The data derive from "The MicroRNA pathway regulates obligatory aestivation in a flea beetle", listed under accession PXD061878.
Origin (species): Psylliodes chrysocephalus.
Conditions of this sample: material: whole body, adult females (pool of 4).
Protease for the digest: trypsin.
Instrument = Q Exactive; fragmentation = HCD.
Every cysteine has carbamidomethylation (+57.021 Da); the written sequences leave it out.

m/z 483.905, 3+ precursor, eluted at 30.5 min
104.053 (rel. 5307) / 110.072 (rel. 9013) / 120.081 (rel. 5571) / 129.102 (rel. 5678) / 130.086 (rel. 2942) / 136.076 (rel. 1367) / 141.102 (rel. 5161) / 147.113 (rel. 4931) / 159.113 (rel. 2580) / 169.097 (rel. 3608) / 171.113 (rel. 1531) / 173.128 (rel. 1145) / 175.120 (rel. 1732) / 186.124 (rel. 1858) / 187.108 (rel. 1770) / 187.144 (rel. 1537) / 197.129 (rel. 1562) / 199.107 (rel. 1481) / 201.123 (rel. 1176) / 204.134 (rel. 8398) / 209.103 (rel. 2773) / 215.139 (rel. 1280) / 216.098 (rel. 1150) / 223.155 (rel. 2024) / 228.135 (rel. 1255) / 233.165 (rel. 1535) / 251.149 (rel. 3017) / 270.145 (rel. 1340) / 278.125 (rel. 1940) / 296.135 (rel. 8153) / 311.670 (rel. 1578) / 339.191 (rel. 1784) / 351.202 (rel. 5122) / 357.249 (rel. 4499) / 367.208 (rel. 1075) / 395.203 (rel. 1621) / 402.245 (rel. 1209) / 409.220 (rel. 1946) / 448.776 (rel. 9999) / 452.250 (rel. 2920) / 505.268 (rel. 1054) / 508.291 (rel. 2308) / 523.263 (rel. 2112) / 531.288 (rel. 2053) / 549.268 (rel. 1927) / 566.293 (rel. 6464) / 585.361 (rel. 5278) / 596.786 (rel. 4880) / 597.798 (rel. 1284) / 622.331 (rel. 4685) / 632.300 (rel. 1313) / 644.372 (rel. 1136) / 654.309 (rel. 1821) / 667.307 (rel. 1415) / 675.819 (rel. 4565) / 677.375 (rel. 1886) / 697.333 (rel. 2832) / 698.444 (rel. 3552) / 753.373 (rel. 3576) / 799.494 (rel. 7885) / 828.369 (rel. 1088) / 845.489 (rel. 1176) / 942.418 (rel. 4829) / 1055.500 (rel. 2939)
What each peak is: 147.11: y1 | 204.13: y2 | 351.20: y3 | 452.25: y4 | 566.29: y5 | 697.33: y6 | 828.37: y7 | 942.42: y8 | 1055.50: y9 | 596.79: y10^2+ | 632.30: y11^2+ | 675.82: y12^2+ | 187.11: b2 | 395.20: b4 | 508.29: b5 | 622.33: b6 | 311.67: b6^2+ | 753.37: b7 | 129.10: y1-H2O | 130.09: y1-NH3 | 186.12: y2-H2O | 549.27: y5-NH3 | 667.31: y12-NH3^2+ | 169.10: b2-H2O | 159.11: a2 | 367.21: a4 | 209.10: AH internal | 216.10: NT internal | 223.16: HI-CO internal | 228.14: IN internal | 251.15: HI internal | 278.13: SAH-H2O internal | 296.14: SAH internal | 409.22: SAHI internal | 104.05: immonium M | 110.07: immonium H | 120.08: immonium F
Best candidate: VSAHINMMNTFGK
How sure: 99%
Chemical formula: C62H100N18O18S2
Calculated mass: 1448.6904 Da
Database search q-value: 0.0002
From protein: CRAL-TRIO domain-containing protein (PSYICH_LOCUS7455, A0A9P0GCG0)
Position in protein: 275-287
Order not shown by the fragments: none